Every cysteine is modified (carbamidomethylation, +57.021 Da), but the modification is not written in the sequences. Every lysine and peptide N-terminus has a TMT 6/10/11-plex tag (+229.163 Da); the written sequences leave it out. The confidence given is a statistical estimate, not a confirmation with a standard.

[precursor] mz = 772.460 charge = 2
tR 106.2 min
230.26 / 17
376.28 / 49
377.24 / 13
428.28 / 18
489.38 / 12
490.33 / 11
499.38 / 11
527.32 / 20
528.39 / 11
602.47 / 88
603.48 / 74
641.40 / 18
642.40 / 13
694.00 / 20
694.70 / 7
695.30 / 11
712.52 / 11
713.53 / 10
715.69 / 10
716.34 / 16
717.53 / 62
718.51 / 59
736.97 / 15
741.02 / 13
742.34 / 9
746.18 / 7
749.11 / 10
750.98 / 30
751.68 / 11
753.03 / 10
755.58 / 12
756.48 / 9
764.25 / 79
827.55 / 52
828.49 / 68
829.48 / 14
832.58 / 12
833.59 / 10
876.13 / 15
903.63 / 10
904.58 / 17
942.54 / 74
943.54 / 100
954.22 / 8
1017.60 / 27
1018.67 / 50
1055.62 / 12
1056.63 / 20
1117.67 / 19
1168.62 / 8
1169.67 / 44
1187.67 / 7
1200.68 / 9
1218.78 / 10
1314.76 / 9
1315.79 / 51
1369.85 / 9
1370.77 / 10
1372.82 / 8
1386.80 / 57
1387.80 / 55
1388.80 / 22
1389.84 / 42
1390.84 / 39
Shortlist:
- PTVNADDLLK (confident, 99%)
PTMs: only the fixed ones; Chemical formula: C63[13C]8H120N14[15N]2O21; Monoisotopic mass: 1542.9023 Da; Explained intensity: 31%; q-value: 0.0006
Labelled peaks: 376.28 (y1); 377.24 (y1 iso1); 428.28 (b2); 489.38 (y2); 499.38 (a3); 527.32 (b3); 602.47 (y3); 641.40 (b4); 712.52 (b5); 717.53 (y4); 827.55 (b6); 832.58 (y5); 903.63 (y6); 942.54 (b7); 1017.60 (y7); 1055.62 (b8); 1168.62 (b9); 1200.68 (y9-NH3)

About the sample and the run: The biological source of the sample is Homo sapiens. The study develops small-molecule molecular glues that reprogram the CRL4-CRBN E3 ligase to degrade the Treg transcription factor Helios. Global proteomics in Jurkat cells treated with DMSO (triplicate) or 1 µM of compound ALV1 or ALV2 for 4 hours assesses degradation selectivity, with all conditions multiplexed in one TMT 11-plex pool analysed as 24 fractions. The digestion used trypsin. Fragment spectra were generated by CID and measured on Orbitrap Fusion Lumos. Fragment masses are of low resolution, good to about 0.5 m/z.